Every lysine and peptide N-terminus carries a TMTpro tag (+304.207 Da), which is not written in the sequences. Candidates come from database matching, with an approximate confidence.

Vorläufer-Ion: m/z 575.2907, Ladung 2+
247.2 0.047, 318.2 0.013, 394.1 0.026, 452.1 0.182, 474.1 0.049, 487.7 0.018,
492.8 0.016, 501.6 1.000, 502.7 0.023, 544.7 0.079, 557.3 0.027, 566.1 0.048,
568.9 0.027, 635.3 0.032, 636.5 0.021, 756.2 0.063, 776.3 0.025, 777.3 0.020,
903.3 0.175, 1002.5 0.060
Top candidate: NSSYFVE (99%)
Mods: only the fixed ones
Precursor mass error: -0.5 ppm
Matched intensity: 20%
Neutral mass: 1148.567 Da
Cleavage: one end was not made by the enzyme
Fragment matches:
* 247.2 = y2
* 394.1 = y3
* 557.3 = y4
* 756.2 = b4
* 903.3 = b5
* 1002.5 = b6

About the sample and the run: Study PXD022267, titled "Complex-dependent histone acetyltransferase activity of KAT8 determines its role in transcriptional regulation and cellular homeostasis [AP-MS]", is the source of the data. The sample was obtained from Homo sapiens. Recorded for this sample: strain: THP-1; material: cells, anti-FLAG immunoprecipitate; treatment: anti-FLAG pull-down; mixed bait: parental, FLAG-KANSL2, FLAG-KANSL3, FLAG-KAT8. The digest was prepared with trypsin. Measured on Orbitrap Fusion Lumos (CID). Fragments were measured at unit resolution, so match them within 0.5 m/z.